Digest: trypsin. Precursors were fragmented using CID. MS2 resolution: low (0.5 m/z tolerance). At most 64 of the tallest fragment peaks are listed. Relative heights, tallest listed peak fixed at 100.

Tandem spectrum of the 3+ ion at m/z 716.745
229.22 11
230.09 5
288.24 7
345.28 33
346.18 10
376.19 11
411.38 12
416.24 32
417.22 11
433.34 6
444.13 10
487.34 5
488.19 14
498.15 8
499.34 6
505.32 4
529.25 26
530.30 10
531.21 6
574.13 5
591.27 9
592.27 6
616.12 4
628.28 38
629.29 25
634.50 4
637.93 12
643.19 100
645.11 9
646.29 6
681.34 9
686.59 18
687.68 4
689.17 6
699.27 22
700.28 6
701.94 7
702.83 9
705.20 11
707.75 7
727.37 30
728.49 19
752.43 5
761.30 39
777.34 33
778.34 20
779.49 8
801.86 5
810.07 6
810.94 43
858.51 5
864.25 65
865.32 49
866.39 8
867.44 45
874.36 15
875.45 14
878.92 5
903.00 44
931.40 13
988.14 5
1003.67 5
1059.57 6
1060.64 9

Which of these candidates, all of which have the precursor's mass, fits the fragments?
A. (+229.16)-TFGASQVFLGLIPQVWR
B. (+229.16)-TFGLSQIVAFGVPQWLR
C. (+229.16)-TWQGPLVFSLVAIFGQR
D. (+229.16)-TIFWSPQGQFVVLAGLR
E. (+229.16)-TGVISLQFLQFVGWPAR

The answer is D, (+229.16)-TIFWSPQGQFVVLAGLR. Matches among the b and y ions: 1 for A, 4 for B, 4 for C, 15 for D and 4 for E.

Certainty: 99%
What each peak is: y12(2+) at 643.19 | b5 at 864.25 | b13(2+) at 867.44 | b14(2+) at 903.00 | b12(2+) at 810.94 | b11(2+) at 761.30 | y6 at 628.28 | b4 at 777.34 | y3 at 345.28 | y4 or a2 at 416.24 | y7 at 727.37 | y5 at 529.25 | b4 isotope at 778.34 | y13(2+) at 686.59 | y8 at 874.36 | b15(2+) at 931.40 | b9(2+) at 637.93 | b2 at 444.13 | b3 at 591.27 | y2 at 288.24 | y10 at 1059.57